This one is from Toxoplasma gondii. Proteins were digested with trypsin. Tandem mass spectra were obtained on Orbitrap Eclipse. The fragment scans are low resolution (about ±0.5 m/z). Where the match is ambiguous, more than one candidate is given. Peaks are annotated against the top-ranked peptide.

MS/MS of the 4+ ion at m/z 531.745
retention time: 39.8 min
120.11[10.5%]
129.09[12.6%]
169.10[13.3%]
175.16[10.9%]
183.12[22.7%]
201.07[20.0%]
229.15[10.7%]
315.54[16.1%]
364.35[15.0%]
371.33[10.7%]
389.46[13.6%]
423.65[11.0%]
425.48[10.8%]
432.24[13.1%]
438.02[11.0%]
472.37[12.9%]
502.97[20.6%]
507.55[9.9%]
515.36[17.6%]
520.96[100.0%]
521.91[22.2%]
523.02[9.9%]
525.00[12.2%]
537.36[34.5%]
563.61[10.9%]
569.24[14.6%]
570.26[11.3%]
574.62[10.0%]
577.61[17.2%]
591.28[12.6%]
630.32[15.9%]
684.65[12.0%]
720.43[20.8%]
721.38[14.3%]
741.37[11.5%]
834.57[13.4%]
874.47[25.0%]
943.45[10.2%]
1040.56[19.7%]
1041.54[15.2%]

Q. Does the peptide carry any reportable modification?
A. Yes, this peptide has carbamidomethylation on C2.

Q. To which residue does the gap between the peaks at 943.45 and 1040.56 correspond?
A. The gap equals 97.11 and corresponds to proline (P), which has a residue mass of 97.05.

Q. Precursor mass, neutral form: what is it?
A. 2122.951 Da, the result of (m/z minus 1.00728) times 4.

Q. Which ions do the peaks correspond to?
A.
ion	m/z
y1 +R	175.16
y4 +GAE	432.24
y7 +GHD	741.37
y7++	371.33
y9 +SD	943.45
y9++	472.37
y10 +P	1040.56
y10++	520.96
y11++ +L	577.61
y16+++	574.62
b5	630.32
b6++ +P	364.35
b7 +F	874.47
b7++	438.02
b10++ +PLP	591.28
y9+++ or b5++	315.54
imm(F)	120.11
y10 13C	1041.54

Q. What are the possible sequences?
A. SC(+57.02)REPPFPLPSDGHDGAER
Estimated confidence: 99%
Other contenders: n/a

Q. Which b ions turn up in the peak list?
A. b5, b6, b7 and b10.

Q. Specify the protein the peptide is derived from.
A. Uncharacterized protein (TGME49_266630, A0A125YLZ6), residues 167 to 185.